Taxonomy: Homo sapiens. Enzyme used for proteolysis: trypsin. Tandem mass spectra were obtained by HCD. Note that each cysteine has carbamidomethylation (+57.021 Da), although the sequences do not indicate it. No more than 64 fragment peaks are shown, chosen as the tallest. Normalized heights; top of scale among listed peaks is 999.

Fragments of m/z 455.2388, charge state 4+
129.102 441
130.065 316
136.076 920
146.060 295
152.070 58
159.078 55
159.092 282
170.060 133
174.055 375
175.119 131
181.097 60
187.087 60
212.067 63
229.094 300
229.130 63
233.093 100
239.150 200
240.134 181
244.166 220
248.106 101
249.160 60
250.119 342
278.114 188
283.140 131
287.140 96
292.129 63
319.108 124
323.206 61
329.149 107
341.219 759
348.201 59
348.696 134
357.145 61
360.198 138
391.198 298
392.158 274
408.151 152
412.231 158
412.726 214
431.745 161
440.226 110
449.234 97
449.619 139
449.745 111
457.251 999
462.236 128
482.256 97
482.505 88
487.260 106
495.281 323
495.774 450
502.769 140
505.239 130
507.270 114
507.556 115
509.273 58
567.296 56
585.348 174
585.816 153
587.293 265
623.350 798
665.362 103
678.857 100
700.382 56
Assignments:
y2	244.166
y3	341.219
y6	623.350
y10++	585.816
y11++	678.857
b2	278.114
b3	391.198
b4	462.236
y1-H2O	129.102
y3-H2O	323.206
y5-NH3	509.273
y8-NH3++	431.745
y9-NH3++	495.774
a2	250.119
int PGQ	283.140
immonium Y	136.076
immonium W	159.092
Best match: NYLAWYQQKPGQPPK, 99%
Modifications: none
Calculated monoisotopic mass: 1816.9261 Da
Explained intensity: 43%
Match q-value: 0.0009
From protein: Immunoglobulin kappa variable 4-1 (IGKV4-1, P06312)
Protein's organism: Homo sapiens
Measured neutral mass: 1816.926 Da